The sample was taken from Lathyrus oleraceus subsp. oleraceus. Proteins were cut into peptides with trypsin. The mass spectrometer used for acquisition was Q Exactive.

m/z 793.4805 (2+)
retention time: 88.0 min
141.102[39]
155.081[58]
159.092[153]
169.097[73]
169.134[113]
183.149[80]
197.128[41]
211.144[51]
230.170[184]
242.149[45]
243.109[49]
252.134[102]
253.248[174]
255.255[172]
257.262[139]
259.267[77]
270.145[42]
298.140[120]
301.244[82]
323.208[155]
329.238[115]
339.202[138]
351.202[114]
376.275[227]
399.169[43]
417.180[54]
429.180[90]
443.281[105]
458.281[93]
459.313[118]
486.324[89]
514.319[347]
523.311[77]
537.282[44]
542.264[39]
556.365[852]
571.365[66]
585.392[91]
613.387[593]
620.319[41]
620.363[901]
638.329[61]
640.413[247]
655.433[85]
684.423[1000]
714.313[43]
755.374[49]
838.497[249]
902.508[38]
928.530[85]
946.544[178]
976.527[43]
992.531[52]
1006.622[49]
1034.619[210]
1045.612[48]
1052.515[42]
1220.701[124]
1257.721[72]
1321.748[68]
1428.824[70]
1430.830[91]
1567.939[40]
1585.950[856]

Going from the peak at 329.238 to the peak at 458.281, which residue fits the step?
The two peaks differ by 129.043; this matches glutamate (E), residue mass 129.043.

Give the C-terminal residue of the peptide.
Arginine, written R.

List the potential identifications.
#1 [TMT6plex]-VELIFDVPVLGR | very high

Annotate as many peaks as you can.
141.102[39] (unknown)
155.081[58] (unknown)
159.092[153] (unknown)
169.097[73] (unknown)
169.134[113] (unknown)
183.149[80] (unknown)
197.128[41] (unknown)
211.144[51] (unknown)
230.170[184] (cleaved tag)
242.149[45] (unknown)
243.109[49] (unknown)
252.134[102] (unknown)
253.248[174] (unknown)
255.255[172] (unknown)
257.262[139] (unknown)
259.267[77] (unknown)
270.145[42] (unknown)
298.140[120] (unknown)
301.244[82] (a1)
323.208[155] (unknown)
329.238[115] (b1)
339.202[138] (unknown)
351.202[114] (unknown)
376.275[227] (unknown)
399.169[43] (unknown)
417.180[54] (unknown)
429.180[90] (unknown)
443.281[105] (unknown)
458.281[93] (b2)
459.313[118] (unknown)
486.324[89] (unknown)
514.319[347] (unknown)
523.311[77] (unknown)
537.282[44] (unknown)
542.264[39] (unknown)
556.365[852] (unknown)
571.365[66] (b3)
585.392[91] (unknown)
613.387[593] (unknown)
620.319[41] (unknown)
620.363[901] (y11-H2O²⁺)
638.329[61] (unknown)
640.413[247] (y6)
655.433[85] (unknown)
684.423[1000] (unknown)
714.313[43] (unknown)
755.374[49] (unknown)
838.497[249] (unknown)
902.508[38] (y8)
928.530[85] (b6-H2O)
946.544[178] (b6)
976.527[43] (unknown)
992.531[52] (unknown)
1006.622[49] (unknown)
1034.619[210] (unknown)
1045.612[48] (b7)
1052.515[42] (unknown)
1220.701[124] (unknown)
1257.721[72] (y11)
1321.748[68] (unknown)
1428.824[70] (unknown)
1430.830[91] (unknown)
1567.939[40] (unknown)
1585.950[856] (precursor)